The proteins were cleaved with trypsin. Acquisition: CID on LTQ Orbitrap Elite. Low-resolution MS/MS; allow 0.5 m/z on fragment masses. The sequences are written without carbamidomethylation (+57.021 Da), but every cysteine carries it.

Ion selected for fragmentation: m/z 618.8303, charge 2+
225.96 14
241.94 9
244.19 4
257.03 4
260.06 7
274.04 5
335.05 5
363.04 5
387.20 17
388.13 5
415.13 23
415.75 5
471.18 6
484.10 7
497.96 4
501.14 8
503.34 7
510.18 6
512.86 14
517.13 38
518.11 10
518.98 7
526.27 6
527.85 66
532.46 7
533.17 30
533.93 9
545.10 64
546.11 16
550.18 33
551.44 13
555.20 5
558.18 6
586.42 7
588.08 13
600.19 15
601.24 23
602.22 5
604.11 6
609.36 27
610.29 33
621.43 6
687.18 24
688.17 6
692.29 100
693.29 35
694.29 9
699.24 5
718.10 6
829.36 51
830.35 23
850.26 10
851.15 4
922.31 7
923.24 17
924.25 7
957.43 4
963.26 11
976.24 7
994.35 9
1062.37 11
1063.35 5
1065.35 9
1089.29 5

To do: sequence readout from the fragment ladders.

Precursor m/z = 618.8303, charge = 2+, neutral mass = 1235.646 Da.

y ions, from the C-terminus, starting at water plus a proton (19.018):
y2 274.04: +255.02 = a gap (could be R + V, in either order)
y3 387.20: +113.16 = L/I
y4 550.18: +162.98 = Y
y6 692.29: +142.11 = perhaps A + A
y7 829.36: +137.07 = H
y8 957.43: +128.07 = K/Q
Delta (MH+ - last y): 279.22 = residues left unassigned

b series, read from the N-terminus, beginning at a proton (1.007):
b 545.10: +544.09 = residues left unassigned
b 687.18: +142.08 = perhaps A + A
b 850.26: +163.08 = Y
b 963.26: +113.00 = L/I
b 1062.37: +99.11 = V
MH+ minus water minus the last b ion: 156.27 = R

Sequence with mass gaps: [279.22](K/Q)H[142.08]YLVR. Each L may be isoleucine.

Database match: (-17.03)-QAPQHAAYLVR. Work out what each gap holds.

(-17.03)-QAP weighs 279.122, for the gap of 279.22.
AA weighs 142.074, for the gap of 142.08.
Peptide mass: 1235.641 Da (calculated).

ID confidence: confident, 99%
Labelled peaks: 274.04 [y2]; 387.20 [y3]; 550.18 [y4]; 692.29 [y6]; 829.36 [y7]; 415.13 [y7^2+]; 957.43 [y8]; 527.85 [y9^2+]; 545.10 [b5]; 687.18 [b7]; 850.26 [b8]; 963.26 [b9]; 1062.37 [b10]; 257.03 [y2-NH3]; 533.17 [y4-NH3]; 388.13 [y3 iso1]; 546.11 [b5 iso1]; 688.17 [b7 iso1]; 693.29 [y6 iso1]; 830.35 [y7 iso1]; 851.15 [b8 iso1]; 1063.35 [b10 iso1]